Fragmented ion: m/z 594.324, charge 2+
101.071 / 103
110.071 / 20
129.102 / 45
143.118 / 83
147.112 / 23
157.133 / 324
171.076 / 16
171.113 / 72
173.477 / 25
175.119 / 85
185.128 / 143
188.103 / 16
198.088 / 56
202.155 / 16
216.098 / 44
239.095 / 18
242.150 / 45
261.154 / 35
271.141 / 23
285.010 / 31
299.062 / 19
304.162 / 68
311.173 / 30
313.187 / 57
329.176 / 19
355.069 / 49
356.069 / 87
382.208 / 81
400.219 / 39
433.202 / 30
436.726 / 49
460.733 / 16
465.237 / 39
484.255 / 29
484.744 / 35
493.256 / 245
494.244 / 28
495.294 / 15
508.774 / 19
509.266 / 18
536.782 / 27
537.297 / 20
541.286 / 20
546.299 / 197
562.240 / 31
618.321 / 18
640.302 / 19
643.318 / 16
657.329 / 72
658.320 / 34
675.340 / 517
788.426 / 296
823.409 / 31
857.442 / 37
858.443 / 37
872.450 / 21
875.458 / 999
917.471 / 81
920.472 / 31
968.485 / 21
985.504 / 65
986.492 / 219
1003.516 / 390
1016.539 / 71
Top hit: ALQSIEK(gg)ER (0.99)
Matched intensity: 77% | Bonds covered: 7 of 8 | Protein's organism: Mus musculus | Neutral mass: 1186.633 Da | Order taken from the database: A1-L2
Identified fragments: 875.458 y6, 675.340 y4, 1003.516 y7, 157.133 a2, 788.426 y5, 493.256 y7-H2O++, 986.492 y7-NH3, 546.299 y3, 185.128 b2, 101.071 Imm-Q, 175.119 y1, 382.208 b4-H2O, 657.329 y4-H2O, 304.162 y2, 985.504 y7-H2O, 313.187 b3, 198.088 internal QS-H2O, 242.150 internal LQ, 216.098 internal QS, 400.219 b4, 858.443 y6-H2O isotope, 857.442 y6-H2O, 658.320 y4-NH3, 188.103 internal QS-CO, 495.294 b5-H2O

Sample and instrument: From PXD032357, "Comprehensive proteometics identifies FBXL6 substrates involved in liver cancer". Sample: Mus musculus. Experimental condition: material: liver tissue; health: normal tissue. The peptides come from proteins digested with trypsin. Spectra from Orbitrap Fusion, fragmentation method HCD.